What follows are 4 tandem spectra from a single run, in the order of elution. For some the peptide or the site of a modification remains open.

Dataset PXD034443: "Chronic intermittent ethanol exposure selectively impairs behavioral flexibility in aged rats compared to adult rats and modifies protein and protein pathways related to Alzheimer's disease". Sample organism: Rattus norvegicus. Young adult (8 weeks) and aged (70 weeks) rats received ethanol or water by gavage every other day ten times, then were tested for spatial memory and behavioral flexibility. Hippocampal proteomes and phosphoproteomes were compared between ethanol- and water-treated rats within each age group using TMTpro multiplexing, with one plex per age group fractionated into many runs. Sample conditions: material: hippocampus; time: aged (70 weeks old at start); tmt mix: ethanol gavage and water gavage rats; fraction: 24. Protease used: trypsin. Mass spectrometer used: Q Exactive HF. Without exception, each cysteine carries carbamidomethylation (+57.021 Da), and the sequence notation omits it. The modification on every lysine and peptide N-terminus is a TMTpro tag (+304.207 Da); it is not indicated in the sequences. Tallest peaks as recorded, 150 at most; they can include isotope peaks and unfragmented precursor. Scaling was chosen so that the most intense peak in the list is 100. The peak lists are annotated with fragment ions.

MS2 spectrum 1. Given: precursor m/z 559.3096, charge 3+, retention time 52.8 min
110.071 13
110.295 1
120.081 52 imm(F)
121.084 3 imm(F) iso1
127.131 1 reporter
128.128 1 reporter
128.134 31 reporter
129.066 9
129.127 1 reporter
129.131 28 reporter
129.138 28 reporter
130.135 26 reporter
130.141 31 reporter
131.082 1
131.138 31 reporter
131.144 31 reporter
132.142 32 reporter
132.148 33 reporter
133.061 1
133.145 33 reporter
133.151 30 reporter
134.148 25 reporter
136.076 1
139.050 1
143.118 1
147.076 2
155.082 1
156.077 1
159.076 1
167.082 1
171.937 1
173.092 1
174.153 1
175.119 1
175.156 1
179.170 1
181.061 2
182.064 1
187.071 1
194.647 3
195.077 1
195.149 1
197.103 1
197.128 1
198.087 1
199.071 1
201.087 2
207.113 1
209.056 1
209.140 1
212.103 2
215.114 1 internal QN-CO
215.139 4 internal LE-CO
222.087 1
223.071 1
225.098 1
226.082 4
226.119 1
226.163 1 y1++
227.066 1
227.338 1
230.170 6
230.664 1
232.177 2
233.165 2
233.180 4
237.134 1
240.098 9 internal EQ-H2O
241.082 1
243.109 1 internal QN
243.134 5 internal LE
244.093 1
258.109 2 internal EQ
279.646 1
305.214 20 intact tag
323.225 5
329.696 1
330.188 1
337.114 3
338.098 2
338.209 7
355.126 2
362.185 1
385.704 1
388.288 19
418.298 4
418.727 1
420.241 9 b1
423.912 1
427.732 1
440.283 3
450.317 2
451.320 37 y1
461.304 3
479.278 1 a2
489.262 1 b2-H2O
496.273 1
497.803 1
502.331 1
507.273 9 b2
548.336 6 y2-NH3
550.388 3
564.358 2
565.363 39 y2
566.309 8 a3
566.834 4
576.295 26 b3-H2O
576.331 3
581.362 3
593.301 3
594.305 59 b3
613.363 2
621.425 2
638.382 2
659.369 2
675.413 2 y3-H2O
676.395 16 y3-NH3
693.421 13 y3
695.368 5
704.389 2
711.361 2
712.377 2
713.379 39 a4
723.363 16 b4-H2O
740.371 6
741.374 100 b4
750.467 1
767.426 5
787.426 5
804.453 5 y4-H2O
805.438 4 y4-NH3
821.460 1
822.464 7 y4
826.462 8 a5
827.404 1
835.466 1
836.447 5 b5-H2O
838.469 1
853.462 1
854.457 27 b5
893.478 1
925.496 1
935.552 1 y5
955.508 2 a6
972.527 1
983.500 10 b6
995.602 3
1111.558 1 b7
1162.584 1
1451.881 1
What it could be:
1. N[Deamidated]SSFLEQNK, probability 99%
Formula: C61[13C]14H120N14[15N]4O24 | Precursor mass error: -0.3 ppm | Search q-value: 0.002 | Observed mass: 1674.907 Da

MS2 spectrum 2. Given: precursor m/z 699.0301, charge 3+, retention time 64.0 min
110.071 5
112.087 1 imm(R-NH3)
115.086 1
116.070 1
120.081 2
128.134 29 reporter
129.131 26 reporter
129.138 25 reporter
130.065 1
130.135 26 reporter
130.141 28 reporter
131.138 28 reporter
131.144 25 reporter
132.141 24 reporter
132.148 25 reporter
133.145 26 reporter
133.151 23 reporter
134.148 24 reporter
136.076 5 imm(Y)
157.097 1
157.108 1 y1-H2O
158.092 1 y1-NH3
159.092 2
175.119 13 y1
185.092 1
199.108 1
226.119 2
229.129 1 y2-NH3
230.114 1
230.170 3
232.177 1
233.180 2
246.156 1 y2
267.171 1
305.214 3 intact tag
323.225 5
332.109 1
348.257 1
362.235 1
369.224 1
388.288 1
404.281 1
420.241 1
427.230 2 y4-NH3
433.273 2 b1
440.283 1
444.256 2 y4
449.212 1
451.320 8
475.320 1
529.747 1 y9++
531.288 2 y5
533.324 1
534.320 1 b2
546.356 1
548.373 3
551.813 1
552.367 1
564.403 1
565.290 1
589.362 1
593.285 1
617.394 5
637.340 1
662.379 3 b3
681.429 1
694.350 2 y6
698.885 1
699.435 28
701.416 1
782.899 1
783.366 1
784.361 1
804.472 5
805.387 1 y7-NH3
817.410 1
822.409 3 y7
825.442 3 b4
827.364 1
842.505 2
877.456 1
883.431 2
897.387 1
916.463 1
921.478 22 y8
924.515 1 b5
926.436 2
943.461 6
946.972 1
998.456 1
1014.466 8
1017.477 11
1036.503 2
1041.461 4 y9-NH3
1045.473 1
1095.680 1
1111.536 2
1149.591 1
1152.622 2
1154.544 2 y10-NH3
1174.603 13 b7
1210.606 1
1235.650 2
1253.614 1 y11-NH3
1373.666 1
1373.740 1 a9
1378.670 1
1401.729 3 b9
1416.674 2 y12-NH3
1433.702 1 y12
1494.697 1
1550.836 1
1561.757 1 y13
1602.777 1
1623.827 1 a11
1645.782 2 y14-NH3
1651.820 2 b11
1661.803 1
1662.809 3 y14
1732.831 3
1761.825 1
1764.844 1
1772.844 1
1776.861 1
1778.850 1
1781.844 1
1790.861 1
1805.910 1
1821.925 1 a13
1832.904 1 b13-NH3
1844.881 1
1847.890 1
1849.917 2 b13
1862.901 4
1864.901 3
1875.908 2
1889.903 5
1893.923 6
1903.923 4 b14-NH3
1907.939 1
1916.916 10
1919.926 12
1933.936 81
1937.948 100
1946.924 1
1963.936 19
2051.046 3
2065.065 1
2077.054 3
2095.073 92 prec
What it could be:
1. QTQYVLDVQYSPTAR with a sodium ion in place of a proton (+21.982 Da); the site is not settled, probability 90%
Observed mass: 2094.068 Da

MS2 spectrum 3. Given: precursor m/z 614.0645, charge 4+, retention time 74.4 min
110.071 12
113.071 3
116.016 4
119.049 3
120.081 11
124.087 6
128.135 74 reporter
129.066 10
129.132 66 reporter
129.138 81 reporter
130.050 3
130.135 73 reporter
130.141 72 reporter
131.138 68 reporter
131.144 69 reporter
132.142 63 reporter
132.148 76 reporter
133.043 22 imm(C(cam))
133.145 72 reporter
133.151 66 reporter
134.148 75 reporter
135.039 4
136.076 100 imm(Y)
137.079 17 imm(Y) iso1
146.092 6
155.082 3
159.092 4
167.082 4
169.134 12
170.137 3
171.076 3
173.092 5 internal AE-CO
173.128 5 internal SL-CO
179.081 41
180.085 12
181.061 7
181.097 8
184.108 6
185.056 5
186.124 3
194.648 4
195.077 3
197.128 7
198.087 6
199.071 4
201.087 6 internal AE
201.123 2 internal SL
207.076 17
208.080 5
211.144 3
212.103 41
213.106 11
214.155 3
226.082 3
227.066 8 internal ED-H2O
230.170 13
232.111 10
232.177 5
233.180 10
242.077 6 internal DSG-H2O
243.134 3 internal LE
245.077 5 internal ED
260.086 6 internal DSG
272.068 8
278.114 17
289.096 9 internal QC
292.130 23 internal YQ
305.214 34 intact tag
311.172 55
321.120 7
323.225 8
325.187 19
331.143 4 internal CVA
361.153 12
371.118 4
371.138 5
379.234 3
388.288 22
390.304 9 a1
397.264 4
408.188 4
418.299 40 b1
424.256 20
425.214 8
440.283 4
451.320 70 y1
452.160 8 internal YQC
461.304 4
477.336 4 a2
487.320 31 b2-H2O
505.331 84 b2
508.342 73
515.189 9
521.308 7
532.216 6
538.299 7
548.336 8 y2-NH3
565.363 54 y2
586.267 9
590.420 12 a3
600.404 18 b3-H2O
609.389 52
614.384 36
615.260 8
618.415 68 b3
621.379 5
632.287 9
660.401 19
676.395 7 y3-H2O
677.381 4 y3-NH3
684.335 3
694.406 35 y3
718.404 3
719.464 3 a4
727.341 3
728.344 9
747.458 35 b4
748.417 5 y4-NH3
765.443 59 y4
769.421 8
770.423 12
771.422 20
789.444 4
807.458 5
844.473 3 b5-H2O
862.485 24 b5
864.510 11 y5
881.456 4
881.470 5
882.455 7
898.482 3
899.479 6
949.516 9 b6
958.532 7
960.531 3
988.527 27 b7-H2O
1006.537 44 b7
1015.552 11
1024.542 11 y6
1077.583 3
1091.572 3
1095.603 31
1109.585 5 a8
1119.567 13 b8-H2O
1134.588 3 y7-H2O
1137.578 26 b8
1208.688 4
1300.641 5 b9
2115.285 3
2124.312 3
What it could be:
1. LSLEDSGMYQCVAENK via the M+1 peak, probability 99%
Formula: C92[13C]14H172N22[15N]4O35S2 | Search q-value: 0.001 | Observed mass: 2452.229 Da (M+1 peak)

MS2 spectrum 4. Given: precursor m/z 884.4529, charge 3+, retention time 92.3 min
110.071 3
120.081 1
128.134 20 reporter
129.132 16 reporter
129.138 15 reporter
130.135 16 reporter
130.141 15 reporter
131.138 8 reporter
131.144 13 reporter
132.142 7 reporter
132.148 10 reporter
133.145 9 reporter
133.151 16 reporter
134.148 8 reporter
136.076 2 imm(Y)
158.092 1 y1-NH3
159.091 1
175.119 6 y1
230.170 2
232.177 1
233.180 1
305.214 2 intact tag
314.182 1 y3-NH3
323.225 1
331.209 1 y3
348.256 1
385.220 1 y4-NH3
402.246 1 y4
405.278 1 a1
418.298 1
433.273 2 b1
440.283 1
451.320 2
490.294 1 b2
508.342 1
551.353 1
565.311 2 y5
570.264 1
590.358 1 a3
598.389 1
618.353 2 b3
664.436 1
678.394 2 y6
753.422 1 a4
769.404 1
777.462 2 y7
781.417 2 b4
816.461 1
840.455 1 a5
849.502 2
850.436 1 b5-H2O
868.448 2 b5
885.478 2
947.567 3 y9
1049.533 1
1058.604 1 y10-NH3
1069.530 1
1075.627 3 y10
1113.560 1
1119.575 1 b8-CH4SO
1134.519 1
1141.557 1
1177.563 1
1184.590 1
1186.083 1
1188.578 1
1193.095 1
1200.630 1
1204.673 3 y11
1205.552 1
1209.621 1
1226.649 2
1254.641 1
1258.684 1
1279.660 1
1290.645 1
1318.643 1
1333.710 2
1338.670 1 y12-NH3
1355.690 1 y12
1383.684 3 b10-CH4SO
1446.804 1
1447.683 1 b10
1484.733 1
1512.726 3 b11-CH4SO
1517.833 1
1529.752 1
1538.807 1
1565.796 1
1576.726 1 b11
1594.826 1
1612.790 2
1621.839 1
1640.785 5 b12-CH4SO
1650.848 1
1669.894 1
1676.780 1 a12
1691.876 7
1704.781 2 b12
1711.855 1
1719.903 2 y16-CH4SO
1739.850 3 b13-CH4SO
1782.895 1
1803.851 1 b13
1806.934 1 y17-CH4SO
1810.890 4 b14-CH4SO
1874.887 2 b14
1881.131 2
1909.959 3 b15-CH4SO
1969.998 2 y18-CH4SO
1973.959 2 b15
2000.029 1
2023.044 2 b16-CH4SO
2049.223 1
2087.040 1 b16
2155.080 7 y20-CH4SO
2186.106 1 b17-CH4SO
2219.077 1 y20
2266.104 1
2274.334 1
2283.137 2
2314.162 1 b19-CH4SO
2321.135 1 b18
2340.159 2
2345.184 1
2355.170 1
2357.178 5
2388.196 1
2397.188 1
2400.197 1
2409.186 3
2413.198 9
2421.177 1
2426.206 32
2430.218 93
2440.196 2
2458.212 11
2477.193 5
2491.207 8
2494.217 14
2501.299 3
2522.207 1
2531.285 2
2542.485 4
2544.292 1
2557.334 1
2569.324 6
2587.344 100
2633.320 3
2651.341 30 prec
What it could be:
1. QGQYSPM[Oxidation]AIEEQVAVIYAGVR with a sodium ion in place of a proton (+21.982 Da); the site is not settled, probability 40%
Observed mass: 2650.337 Da